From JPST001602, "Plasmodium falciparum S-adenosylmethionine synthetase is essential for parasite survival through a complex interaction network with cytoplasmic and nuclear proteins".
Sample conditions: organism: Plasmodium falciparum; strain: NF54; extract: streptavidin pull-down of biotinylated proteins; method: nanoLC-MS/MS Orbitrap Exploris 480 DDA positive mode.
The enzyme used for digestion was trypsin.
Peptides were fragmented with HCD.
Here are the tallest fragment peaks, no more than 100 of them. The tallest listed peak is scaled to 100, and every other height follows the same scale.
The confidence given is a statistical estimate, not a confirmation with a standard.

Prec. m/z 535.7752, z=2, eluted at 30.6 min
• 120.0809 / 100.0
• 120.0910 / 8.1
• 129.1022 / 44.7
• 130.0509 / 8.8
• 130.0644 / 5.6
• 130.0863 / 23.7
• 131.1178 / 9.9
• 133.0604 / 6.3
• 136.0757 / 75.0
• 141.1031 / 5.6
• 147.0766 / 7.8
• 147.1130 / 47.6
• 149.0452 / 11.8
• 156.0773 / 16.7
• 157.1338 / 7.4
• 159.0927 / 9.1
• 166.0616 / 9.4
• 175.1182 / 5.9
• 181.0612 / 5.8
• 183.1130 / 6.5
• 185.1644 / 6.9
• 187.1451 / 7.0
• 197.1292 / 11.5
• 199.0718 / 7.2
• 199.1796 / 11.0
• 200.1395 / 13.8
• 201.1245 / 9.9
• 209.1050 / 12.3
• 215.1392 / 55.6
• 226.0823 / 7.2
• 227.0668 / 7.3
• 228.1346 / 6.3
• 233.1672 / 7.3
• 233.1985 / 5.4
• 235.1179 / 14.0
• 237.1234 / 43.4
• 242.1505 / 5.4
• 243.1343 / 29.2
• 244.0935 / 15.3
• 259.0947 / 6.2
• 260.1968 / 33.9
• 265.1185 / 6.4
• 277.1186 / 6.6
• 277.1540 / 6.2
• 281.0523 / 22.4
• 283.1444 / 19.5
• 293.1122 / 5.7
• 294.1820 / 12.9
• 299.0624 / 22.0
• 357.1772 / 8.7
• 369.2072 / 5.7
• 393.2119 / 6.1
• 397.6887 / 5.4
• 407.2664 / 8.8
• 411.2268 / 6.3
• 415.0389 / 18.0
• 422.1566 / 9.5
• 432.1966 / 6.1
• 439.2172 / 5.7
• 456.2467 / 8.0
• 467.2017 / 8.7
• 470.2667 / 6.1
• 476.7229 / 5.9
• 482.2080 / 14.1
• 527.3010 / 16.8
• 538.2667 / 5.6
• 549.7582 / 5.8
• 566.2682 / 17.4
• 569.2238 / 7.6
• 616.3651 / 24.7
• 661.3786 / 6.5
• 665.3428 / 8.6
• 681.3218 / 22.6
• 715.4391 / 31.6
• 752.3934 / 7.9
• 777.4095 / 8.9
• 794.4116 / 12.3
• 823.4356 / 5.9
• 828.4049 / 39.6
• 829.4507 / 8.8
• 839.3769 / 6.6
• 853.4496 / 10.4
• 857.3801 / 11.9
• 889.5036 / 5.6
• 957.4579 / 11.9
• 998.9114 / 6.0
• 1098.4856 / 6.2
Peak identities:
  120.0809 F immonium
  129.1022 y1-H2O
  130.0863 y1-NH3
  136.0757 Y immonium
  147.1130 y1
  215.1392 a2
  243.1343 b2
  260.1968 y2
  407.2664 y3
  422.1566 int EYE
  569.2238 int YEEF
  957.4579 y7
Interpretation: LEYEEFLK [0.99]
Calculated monoisotopic mass: 1069.5332 Da
Backbone bonds with an ion: 5 of 7
Further peaks fit a co-eluting peptide: QDIVNEIIK (2+), giving b2 244.0935, b3 357.1772, b4 456.2467, y5 616.3651, y6 715.4391